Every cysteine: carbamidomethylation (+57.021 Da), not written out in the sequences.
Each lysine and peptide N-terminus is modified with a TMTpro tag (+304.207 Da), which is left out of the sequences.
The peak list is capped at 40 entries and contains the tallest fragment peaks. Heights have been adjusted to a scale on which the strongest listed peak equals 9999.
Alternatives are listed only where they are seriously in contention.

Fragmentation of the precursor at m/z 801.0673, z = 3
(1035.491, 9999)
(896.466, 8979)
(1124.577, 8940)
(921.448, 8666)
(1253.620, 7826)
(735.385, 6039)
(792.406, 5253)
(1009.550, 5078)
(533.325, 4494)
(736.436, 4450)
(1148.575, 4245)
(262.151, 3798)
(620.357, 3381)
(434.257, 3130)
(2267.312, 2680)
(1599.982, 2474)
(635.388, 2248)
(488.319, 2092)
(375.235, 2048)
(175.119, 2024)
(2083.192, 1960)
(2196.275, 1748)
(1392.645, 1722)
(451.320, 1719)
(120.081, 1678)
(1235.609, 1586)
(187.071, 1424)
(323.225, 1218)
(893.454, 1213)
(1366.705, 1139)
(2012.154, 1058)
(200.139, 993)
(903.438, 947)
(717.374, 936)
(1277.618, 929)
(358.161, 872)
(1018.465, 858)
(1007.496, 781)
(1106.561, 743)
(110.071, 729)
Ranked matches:
  EVSDGENLEDLCTFLISR	near certain, 99%
Molecular formula: C96[13C]7H166N24[15N]2O37S; Calculated monoisotopic mass: 2400.1803 Da; Precursor error: -0.1 ppm; Matched intensity: 88%; Bond coverage: 17 of 17; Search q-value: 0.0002; Neutral mass: 2400.180 Da
Annotated peaks:
120.081  Imm-F
175.119  y1
187.071  int GE
262.151  y2
358.161  int LED
375.235  y3
434.257  b1
488.319  y4
533.325  b2
620.357  b3
635.388  y5
717.374  b4-H2O
735.385  b4
736.436  y6
792.406  b5
893.454  a6
896.466  y7
903.438  b6-H2O
921.448  b6
1007.496  a7
1009.550  y8
1018.465  b7-NH3
1035.491  b7
1106.561  y9-H2O
1124.577  y9
1148.575  b8
1235.609  y10-H2O
1253.620  y10
1277.618  b9
1366.705  y11
1392.645  b10

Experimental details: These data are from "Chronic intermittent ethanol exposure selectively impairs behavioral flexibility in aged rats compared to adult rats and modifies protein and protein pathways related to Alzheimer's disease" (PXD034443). Taxonomy: Rattus norvegicus. Experimental condition: material: hippocampus; time: aged (70 weeks old at start); tmt mix: ethanol gavage and water gavage rats; fraction: 16. Proteolysis was carried out with trypsin. Source instrument: Q Exactive HF.